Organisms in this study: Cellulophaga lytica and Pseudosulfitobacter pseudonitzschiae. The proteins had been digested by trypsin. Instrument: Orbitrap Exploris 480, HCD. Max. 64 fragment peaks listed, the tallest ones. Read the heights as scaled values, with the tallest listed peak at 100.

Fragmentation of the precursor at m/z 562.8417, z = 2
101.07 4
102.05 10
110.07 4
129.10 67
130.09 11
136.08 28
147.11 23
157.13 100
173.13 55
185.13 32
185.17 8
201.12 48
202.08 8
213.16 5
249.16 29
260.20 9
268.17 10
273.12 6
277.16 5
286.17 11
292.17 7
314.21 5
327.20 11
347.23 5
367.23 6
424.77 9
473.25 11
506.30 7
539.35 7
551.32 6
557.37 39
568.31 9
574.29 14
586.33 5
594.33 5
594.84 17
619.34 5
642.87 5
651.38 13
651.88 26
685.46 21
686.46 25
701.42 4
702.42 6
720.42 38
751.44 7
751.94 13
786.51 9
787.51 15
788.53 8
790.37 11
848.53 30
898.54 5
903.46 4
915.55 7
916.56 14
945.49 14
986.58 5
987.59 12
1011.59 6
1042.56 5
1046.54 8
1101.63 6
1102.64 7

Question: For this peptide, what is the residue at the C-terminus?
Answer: Lysine, i.e. K.

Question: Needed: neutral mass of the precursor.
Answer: The m/z less the proton mass (1.00728), all multiplied by 2, is 1123.669 Da.

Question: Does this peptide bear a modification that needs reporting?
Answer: Nope.

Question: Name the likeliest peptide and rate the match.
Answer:
#1 LYKYPLSIK - near certain, 99%

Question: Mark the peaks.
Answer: 147.11 [y1], 260.20 [y2], 347.23 [y3], 557.37 [y5], 720.42 [y6], 848.53 [y7], 424.77 [y7²⁺], 1011.59 [y8], 506.30 [y8²⁺], 277.16 [b2], 568.31 [b4], 129.10 [y1-H2O], 130.09 [y1-NH3], 539.35 [y5-H2O], 702.42 [y6-H2O], 249.16 [a2], 314.21 [int. LSI], 136.08 [immonium Y]
Probable second peptide in the scan: AITVISNAETPTKVLK, charge 3, m/z 562.33; its peaks: 185.13 [b2], 286.17 [b3], 685.46 [y6], 786.51 [y7], 915.55 [y8], 986.58 [y9]